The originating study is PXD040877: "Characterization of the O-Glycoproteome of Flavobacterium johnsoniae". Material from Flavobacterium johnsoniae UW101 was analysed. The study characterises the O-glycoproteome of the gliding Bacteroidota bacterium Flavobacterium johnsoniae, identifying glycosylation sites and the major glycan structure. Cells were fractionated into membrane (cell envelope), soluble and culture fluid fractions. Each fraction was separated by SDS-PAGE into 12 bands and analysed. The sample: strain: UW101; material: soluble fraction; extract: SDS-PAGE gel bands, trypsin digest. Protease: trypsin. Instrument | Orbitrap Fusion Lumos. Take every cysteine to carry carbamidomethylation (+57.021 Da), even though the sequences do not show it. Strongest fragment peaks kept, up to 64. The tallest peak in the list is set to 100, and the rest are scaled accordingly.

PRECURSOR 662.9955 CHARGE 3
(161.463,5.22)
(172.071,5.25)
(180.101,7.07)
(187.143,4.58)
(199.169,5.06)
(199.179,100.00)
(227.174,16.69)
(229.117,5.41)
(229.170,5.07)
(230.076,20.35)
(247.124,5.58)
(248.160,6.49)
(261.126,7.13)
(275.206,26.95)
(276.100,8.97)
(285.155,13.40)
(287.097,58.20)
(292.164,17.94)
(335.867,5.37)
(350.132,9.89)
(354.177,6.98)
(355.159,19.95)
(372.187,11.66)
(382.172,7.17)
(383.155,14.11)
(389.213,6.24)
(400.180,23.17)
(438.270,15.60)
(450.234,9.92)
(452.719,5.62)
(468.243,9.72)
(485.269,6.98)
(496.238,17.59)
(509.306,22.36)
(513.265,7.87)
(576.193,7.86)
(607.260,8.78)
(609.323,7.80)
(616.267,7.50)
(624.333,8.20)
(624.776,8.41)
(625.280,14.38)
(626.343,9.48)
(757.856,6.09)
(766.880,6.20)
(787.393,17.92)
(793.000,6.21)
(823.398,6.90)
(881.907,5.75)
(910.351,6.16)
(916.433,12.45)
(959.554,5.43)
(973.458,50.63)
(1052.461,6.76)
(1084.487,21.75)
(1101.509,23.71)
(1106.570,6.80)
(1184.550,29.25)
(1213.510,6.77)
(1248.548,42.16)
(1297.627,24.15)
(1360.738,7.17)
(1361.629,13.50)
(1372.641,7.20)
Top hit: LLDNGLIM(ox)QGEYDAYKK
Probability correct: 99%
Calculated monoisotopic mass: 1985.9768 Da
Mass error: -6.1 ppm
Matched intensity: 74%
Bond coverage: 13 of 16
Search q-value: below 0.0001
Protein: YokE-like PH domain-containing protein (Fjoh_1370, A5FK72)
Position in protein: 212-228
Taxon: Flavobacterium johnsoniae
Neutral mass: 1985.965 Da
Stretches of unproven order: N4-G5
Explained peaks:
(161.463,5.22) (?)
(172.071,5.25) (internal NG)
(180.101,7.07) (?)
(187.143,4.58) (?)
(199.169,5.06) (?)
(199.179,100.00) (a2)
(227.174,16.69) (b2)
(229.117,5.41) (internal LD)
(229.170,5.07) (?)
(230.076,20.35) (internal DN)
(247.124,5.58) (?)
(248.160,6.49) (?)
(261.126,7.13) (internal IM(ox))
(275.206,26.95) (y2)
(276.100,8.97) (internal M(ox)Q)
(285.155,13.40) (internal NGL)
(287.097,58.20) (internal DNG)
(292.164,17.94) (internal YK)
(335.867,5.37) (?)
(350.132,9.89) (internal GEY)
(354.177,6.98) (?)
(355.159,19.95) (?)
(372.187,11.66) (?)
(382.172,7.17) (?)
(383.155,14.11) (?)
(389.213,6.24) (?)
(400.180,23.17) (internal LDNG)
(438.270,15.60) (y3)
(450.234,9.92) (?)
(452.719,5.62) (?)
(468.243,9.72) (?)
(485.269,6.98) (a5)
(496.238,17.59) (b5-NH3)
(509.306,22.36) (y4)
(513.265,7.87) (b5)
(576.193,7.86) (?)
(607.260,8.78) (?)
(609.323,7.80) (b6-NH3)
(616.267,7.50) (y10-NH3++)
(624.333,8.20) (y5)
(624.776,8.41) (y10++)
(625.280,14.38) (?)
(626.343,9.48) (b6)
(757.856,6.09) (y13-NH3++)
(766.880,6.20) (?)
(787.393,17.92) (y6)
(793.000,6.21) (?)
(823.398,6.90) (y14++)
(881.907,5.75) (?)
(910.351,6.16) (?)
(916.433,12.45) (y7)
(959.554,5.43) (?)
(973.458,50.63) (y8)
(1052.461,6.76) (?)
(1084.487,21.75) (y9-NH3)
(1101.509,23.71) (y9)
(1106.570,6.80) (?)
(1184.550,29.25) (y10-CH4SO)
(1213.510,6.77) (?)
(1248.548,42.16) (y10)
(1297.627,24.15) (y11-CH4SO)
(1360.738,7.17) (?)
(1361.629,13.50) (y11)
(1372.641,7.20) (?)